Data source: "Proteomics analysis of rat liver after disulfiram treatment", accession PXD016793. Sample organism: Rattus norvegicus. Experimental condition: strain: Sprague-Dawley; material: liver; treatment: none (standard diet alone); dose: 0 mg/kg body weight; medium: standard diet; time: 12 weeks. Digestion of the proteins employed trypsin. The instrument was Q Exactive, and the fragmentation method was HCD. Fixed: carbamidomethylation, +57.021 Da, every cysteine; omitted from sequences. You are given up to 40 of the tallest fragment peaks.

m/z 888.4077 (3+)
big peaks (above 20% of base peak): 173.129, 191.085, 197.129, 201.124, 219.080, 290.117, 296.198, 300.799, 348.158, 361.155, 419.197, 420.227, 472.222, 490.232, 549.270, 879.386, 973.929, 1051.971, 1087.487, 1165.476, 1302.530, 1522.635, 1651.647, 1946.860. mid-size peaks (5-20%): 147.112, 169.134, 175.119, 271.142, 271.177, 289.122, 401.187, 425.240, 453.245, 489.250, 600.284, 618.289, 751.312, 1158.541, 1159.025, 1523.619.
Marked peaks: {"y1 +K": 147.112, "y3 +CL": 420.227, "y4 +E": 549.270, "y7 +QSD": 879.386, "y10 +GND": 1165.476, "y11 +H": 1302.530, "y13 +GY": 1522.635, "y14 +E": 1651.647, "y17 +PVV": 1946.860, "y17++": 973.929, "y19++ +GV": 1051.971, "y20++ +A": 1087.487, "y22++ +AA": 1158.541, "b2 +SI": 201.124, "b3 +M[Oxidation]": 348.158, "b4 +A": 419.197, "b5 +A": 490.232, "b7 +AG": 618.289, "b4-H2O": 401.187, "b5-H2O": 472.222, "b7-H2O": 600.284, "a2": 173.129, "int VP-CO": 169.134, "int M[Oxidation]A-CO": 191.085, "int VP": 197.129, "int M[Oxidation]A": 219.080, "int M[Oxidation]AA": 290.117, "int VPV": 296.198, "int M[Oxidation]AAA": 361.155, "int PVVE": 425.240}
Potential peptides:
1) SIM[Oxidation]AAAGVPVVEGYHGNDQSDECLK	0.99
PTMs: oxidation on M3
Chemical formula: C111H175N31O41S2
Theoretical neutral mass: 2662.2003 Da
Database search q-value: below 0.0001
Source protein: Methylcrotonoyl-CoA carboxylase subunit alpha, mitochondrial (Mccc1, Q5I0C3)
Neutral mass: 2662.201 Da
Residues the ladder does not order: S1-I2, P9-V11, G13-Y14, G16-D18, Q19-D21, C23-L24